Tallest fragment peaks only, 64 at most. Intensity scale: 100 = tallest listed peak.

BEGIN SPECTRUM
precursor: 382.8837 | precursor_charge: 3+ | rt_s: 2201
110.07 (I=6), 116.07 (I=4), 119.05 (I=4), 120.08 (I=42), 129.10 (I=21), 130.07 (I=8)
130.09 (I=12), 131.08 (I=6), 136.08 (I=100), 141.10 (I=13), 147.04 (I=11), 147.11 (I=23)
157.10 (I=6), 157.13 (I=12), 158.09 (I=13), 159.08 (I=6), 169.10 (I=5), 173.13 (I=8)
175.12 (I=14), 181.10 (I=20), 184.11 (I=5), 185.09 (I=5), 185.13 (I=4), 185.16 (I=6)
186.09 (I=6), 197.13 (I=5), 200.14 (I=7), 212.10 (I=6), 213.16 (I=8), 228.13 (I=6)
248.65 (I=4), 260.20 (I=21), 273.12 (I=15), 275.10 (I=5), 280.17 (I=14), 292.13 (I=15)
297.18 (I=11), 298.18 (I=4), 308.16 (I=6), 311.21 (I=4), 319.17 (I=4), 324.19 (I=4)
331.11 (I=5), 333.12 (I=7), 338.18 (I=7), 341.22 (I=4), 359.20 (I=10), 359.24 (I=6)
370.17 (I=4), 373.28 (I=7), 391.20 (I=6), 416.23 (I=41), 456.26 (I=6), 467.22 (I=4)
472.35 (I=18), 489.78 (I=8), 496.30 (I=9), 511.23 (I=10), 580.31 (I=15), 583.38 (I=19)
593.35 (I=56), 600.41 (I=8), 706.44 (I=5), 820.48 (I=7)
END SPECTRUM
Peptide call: APSANLPHALR (prob. 0.99)
Modifications: none; Elemental formula: C50H83N17O14; Mass error: -1.1 ppm; Explained intensity: 27%; Bonds covered: 8 of 10; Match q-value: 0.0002; Protein match: SUN domain-containing protein (GEV33_013238, A0A8J6H8V3); Species: Tenebrio molitor; Neutral mass: 1145.629 Da; Stretches of unproven order: S3-A4, A9-L10
Annotation:
175.12	y1
359.24	y3
496.30	y4
248.65	y4++
593.35	y5
297.18	y5++
706.44	y6
820.48	y7
489.78	y9++
359.20	y10+++
169.10	b2
158.09	y1-NH3
141.10	a2
228.13	a3
273.12	SAN internal
370.17	PSAN internal
580.31	PSANLP internal
110.07	imm H

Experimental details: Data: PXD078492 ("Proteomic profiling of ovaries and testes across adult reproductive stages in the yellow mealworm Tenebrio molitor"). The specimen is from Tenebrio molitor. Sample details: material: ovary; time: 1 days post-eclosion. The protein sample was treated with trypsin for digestion. MS2 spectra: HCD, acquired on Q Exactive HF.